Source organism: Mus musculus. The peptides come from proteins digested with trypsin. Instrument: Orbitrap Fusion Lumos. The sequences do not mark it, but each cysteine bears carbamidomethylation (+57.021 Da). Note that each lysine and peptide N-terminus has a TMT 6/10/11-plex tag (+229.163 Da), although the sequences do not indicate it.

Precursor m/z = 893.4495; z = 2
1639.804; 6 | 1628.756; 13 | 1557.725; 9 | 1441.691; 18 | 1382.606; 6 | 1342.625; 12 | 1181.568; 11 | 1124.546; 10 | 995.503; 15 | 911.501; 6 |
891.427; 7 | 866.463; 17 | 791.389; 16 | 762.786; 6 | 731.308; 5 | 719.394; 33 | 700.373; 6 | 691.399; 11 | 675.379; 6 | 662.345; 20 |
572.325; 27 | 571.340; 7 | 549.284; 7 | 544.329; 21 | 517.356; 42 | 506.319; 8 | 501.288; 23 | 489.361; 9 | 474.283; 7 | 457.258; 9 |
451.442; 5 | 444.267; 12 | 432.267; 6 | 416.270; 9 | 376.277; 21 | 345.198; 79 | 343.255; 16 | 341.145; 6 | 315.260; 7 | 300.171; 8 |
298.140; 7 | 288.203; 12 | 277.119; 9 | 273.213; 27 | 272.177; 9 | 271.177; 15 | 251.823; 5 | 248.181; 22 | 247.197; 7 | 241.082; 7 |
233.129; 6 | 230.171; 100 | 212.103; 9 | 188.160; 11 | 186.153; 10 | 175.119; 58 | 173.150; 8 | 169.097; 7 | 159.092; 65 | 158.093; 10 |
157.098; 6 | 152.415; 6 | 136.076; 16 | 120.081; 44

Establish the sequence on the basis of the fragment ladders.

A neutral mass of 1784.884 Da follows from the precursor at m/z 893.4495 with charge 2+.

Series: y; read from: C-terminus; start: water plus a proton (19.018):
y1 175.119: +156.101 = R
y2 288.203: +113.084 = L/I
y3 474.283: +186.080 = W
y5 662.345: +188.062 = perhaps G + M, or S + T (order unknown)
y6 791.389: +129.044 = E
y(n) 1342.625: +551.236 = an unread stretch
y(n) 1441.691: +99.066 = V
Last y ion to whole peptide (MH+): 344.20 = D with the terminal +229.16

Start at 1.007 (a proton) and follow the b series from the N-terminus:
b1 345.198: +344.191 = D with the terminal +229.16
b2 444.267: +99.069 = V
b3 501.288: +57.021 = G
b4 572.325: +71.037 = A
b5 719.394: +147.069 = F
b6 866.463: +147.069 = F
b7 995.503: +129.040 = E
b8 1124.546: +129.043 = E
b9 1181.568: +57.022 = G

Joining the ladders at b 1181.568 and y 474.283: 131.05 = M

Peptide: DVGAFFEEGMWLR | calculated mass: 1784.876 Da. The masses do not tell L from I, so that choice is not read from the ladders.

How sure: confident
Assignments: 230.171 [tag ion] | 345.198 [b1] | 159.092 [immonium W] | 175.119 [y1] | 120.081 [immonium F] | 719.394 [b5] | 572.325 [b4] | 501.288 [b3] | 544.329 [a4] | 662.345 [y5] | 1441.691 [y12] | 866.463 [b6] | 791.389 [y6] | 995.503 [b7] | 271.177 [y2-NH3] | 288.203 [y2] | 1342.625 [y11] | 444.267 [b2] | 691.399 [a5] | 1181.568 [b9] | 1124.546 [b8] | 158.093 [y1-NH3] | 277.119 [internal-FE] | 416.270 [a2] | 272.177 [internal-WL-CO] | 457.258 [y3-NH3] | 300.171 [internal-WL] | 474.283 [y3] | 157.098 [internal-VG]